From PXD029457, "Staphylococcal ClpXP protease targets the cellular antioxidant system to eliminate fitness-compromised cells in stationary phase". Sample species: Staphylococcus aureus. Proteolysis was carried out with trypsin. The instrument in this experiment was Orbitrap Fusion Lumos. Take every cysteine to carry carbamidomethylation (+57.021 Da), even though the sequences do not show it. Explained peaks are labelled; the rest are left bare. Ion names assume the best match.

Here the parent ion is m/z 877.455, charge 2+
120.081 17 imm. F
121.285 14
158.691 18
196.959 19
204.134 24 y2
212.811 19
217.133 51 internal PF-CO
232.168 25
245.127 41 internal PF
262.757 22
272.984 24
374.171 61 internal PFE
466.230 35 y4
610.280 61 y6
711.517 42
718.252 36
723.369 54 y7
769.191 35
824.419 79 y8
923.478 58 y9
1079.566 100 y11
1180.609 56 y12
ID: LSPFETGVVTIGSFDGK [near certain, 99%]
Modified residues: none
Elemental formula: C80H124N18O26
Theoretical neutral mass: 1752.8934 Da
Explained intensity: 72%
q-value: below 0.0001
Neutral mass: 1752.895 Da